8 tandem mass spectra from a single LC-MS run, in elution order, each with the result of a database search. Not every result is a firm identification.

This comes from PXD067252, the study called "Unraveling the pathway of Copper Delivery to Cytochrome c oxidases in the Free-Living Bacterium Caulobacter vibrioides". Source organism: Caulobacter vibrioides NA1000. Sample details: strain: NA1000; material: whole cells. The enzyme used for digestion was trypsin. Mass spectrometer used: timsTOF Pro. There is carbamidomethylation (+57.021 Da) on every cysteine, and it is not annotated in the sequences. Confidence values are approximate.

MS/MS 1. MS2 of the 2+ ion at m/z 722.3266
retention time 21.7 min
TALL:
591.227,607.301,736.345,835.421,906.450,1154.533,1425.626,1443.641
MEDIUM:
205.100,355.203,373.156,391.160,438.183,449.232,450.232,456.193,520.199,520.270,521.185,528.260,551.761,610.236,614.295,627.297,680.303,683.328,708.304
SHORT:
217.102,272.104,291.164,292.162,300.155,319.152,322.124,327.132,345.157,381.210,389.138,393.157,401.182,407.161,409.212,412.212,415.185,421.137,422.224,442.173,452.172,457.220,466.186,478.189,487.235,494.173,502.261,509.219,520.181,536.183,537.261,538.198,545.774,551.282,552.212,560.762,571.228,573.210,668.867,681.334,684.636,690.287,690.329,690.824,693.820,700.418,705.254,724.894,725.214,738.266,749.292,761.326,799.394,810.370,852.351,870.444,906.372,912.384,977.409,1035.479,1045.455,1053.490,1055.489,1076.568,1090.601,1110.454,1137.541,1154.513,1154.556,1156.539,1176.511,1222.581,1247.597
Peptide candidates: {"GTMTM(ox)AVESAGTSGK": "99%"}
Modified residues: oxidation on M5 | Calculated monoisotopic mass: 1442.6381 Da | Neutral mass: 1442.639 Da | Order not shown by the fragments: T2-M3, G11-T12, S13-K15
Peak annotations: 272.104 is b3-H2O, 291.164 is y3, 300.155 is AVE internal, 373.156 is b4-H2O, 391.160 is b4, 409.212 is y9-H2O(2+), 449.232 is y5, 502.261 is y6-H2O, 520.181 is b5-H2O, 520.270 is y6, 538.198 is b5, 591.227 is b6-H2O, 607.301 is y7, 690.287 is b7-H2O, 690.329 is prec-CH4SO(2+), 690.824 is prec-CH4SO(2+) M+1, 693.820 is y14(2+), 708.304 is b7, 736.345 is y8, 835.421 is y9, 906.372 is b9-H2O, 906.450 is y10, 977.409 is b10-H2O, 1035.479 is y11-H2O, 1053.490 is y11, 1154.533 is y12, 1176.511 is b13-CH4SO, 1443.641 is prec

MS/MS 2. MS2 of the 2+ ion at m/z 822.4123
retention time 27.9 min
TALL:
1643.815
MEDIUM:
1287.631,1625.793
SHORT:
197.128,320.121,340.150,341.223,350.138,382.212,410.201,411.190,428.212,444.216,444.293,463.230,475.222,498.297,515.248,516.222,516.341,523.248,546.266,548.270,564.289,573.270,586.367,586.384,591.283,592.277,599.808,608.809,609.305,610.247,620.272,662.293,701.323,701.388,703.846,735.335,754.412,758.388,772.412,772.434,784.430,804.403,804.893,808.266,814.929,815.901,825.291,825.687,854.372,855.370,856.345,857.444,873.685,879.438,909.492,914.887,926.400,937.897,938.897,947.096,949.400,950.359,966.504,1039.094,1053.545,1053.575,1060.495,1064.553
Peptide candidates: {"QLDAYSGHADAAGLVR": "99%"}
Modified residues: none | Calculated monoisotopic mass: 1642.8063 Da | Neutral mass: 1642.810 Da | Order not shown by the fragments: L2-D3, G13-R16
Peak annotations: 340.150 is b3-NH3, 350.138 is DAY internal, 410.201 is b4-H2O, 411.190 is b4-NH3, 428.212 is b4, 444.293 is y4, 498.297 is y5-NH3, 573.270 is b5-H2O, 586.367 is y6, 591.283 is b5, 599.808 is y12-H2O(2+), 608.809 is y12(2+), 609.305 is y12(2+) M+1, 620.272 is b13-H2O(2+), 701.388 is y7, 735.335 is b7, 754.412 is y8-H2O, 758.388 is y15(2+), 772.434 is y8, 854.372 is b8-H2O, 855.370 is b8-NH3, 909.492 is y9, 926.400 is b9-NH3, 966.504 is y10, 1053.545 is y11, 1287.631 is y13, 1643.815 is prec

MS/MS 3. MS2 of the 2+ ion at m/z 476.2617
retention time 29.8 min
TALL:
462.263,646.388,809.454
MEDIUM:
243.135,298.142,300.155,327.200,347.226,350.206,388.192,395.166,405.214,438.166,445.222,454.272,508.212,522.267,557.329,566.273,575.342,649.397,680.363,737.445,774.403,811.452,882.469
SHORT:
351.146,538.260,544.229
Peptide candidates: {"AAYALDSLK": "99%"}
Modified residues: none | Calculated monoisotopic mass: 950.5073 Da | Neutral mass: 950.509 Da | Order not shown by the fragments: D6-K9
Peak annotations: 462.263 is y4, 557.329 is y5-H2O, 575.342 is y5, 646.388 is y6, 809.454 is y7

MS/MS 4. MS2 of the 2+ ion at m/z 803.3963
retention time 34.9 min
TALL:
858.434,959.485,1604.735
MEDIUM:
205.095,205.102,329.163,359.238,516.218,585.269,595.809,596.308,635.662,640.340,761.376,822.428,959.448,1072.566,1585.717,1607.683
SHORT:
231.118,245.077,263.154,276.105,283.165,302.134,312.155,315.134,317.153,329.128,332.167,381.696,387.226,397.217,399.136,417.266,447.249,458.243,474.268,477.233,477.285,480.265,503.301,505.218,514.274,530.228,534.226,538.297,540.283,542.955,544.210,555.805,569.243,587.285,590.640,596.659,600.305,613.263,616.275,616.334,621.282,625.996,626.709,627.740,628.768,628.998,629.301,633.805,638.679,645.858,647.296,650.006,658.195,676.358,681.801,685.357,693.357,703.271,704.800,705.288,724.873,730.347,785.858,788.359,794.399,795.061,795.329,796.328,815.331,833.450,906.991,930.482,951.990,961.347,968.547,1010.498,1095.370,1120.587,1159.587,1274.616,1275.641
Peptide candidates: {"TMVDSITPATDDALR": "99%"}
Modified residues: none | Calculated monoisotopic mass: 1604.7716 Da | Neutral mass: 1604.778 Da | Order not shown by the fragments: T1-V3, A9-D11, A13-R15
Peak annotations: 205.102 is a2, 302.134 is VDS internal, 332.167 is b3, 359.238 is y3, 474.268 is y4, 516.218 is b5-H2O, 534.226 is b5, 629.301 is b6-H2O, 647.296 is b6, 730.347 is b7-H2O, 761.376 is y7, 794.399 is prec-H2O(2+), 858.434 is y8, 959.485 is y9, 1072.566 is y10, 1159.587 is y11, 1274.616 is y12

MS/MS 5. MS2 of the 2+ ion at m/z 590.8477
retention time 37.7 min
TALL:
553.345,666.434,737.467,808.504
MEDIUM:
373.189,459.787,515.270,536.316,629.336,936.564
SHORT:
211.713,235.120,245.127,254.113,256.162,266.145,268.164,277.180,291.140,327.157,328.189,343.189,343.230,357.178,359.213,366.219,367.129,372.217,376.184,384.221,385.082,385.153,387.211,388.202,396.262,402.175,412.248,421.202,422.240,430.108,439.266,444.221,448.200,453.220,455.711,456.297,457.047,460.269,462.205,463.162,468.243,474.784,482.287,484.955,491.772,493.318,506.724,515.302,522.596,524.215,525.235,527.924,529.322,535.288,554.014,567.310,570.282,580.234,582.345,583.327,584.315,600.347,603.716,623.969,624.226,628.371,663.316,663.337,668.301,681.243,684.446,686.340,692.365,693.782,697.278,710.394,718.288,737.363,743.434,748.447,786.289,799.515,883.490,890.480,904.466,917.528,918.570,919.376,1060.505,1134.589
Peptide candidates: {"MIQAALPPALR": "99%"}
Modified residues: none | Calculated monoisotopic mass: 1179.6798 Da | Neutral mass: 1179.681 Da | Order not shown by the fragments: M1-I2, P8-R11
Peak annotations: 277.180 is y5(2+), 373.189 is b3, 384.221 is IQAA internal, 439.266 is y4-NH3, 444.221 is b4, 456.297 is y4, 460.269 is y9-NH3(2+), 515.270 is b5, 536.316 is y5-NH3, 553.345 is y5, 582.345 is prec-NH3(2+), 666.434 is y6, 737.467 is y7, 808.504 is y8, 936.564 is y9

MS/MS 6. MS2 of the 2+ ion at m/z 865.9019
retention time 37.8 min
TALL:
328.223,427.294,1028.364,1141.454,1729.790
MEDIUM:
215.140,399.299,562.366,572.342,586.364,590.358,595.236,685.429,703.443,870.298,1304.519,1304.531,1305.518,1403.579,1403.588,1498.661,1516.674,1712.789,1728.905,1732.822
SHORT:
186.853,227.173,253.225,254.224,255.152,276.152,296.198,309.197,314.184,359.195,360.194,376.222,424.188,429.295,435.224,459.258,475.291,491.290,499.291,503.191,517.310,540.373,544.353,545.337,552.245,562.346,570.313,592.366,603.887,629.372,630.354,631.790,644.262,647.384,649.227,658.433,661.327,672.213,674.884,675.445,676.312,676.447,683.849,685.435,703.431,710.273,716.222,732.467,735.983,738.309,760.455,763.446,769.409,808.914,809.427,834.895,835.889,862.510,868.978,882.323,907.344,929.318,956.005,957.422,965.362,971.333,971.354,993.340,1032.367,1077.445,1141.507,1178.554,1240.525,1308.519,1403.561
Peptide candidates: {"TILVYLGTCDGDM(ox)EK": "99%"}
Modified residues: oxidation on M13 | Calculated monoisotopic mass: 1729.7903 Da | Neutral mass: 1729.789 Da | Order not shown by the fragments: T1-I2, G11-M13, E14-K15
Peak annotations: 215.140 is b2, 276.152 is y2, 328.223 is b3, 359.195 is y3-CH4SO, 376.222 is LVY internal, 399.299 is a4, 427.294 is b4, 435.224 is YLGT internal, 562.366 is a5, 572.342 is b5-H2O, 590.358 is b5, 595.236 is y5, 675.445 is a6, 685.429 is b6-H2O, 703.443 is b6, 710.273 is y6, 732.467 is a7, 760.455 is b7, 870.298 is y7, 907.344 is y8-CH4SO, 971.354 is y8, 1028.364 is y9, 1141.454 is y10, 1240.525 is y11-CH4SO, 1304.519 is y11, 1403.579 is y12, 1498.661 is y13-H2O, 1516.674 is y13

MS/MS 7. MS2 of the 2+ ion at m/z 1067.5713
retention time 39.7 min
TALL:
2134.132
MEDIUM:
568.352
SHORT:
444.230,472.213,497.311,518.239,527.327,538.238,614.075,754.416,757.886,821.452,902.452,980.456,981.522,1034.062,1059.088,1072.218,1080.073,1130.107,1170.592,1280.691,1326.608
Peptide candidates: {"LGGDVAGALTLWPEGEAPPKR": "60%", "something unlisted": "40%"}
Neutral mass: 2133.128 Da
Peak annotations: 497.311 is y4, 568.352 is y5, 754.416 is b9, 2134.132 is prec

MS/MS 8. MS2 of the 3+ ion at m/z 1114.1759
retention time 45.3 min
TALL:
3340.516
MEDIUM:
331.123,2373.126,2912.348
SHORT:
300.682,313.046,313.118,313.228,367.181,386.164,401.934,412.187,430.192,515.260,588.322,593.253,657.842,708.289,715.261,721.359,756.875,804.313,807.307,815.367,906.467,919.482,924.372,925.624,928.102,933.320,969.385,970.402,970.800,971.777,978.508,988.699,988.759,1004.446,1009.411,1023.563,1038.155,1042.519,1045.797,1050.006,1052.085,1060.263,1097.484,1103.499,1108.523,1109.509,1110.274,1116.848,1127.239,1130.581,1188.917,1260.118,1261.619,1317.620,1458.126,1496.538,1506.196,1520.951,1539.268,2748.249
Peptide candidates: {"DNTVYDNFGCAMAANIAAQVANPEDLM(ox)RPR": "90%"}
Modified residues: oxidation on M27 | Calculated monoisotopic mass: 3339.5071 Da | Neutral mass: 3339.506 Da | Order not shown by the fragments: D1-T3, N7-F8, G9-A11, M12-A17, Q19-N22, P23-R30
Peak annotations: 313.118 is b3-H2O, 331.123 is b3, 412.187 is b4-H2O, 430.192 is b4, 515.260 is y8(2+), 593.253 is b5, 708.289 is b6, 721.359 is y12(2+), 756.875 is y13(2+), 804.313 is b7-H2O, 969.385 is b8, 1042.519 is y19(2+), 2748.249 is y25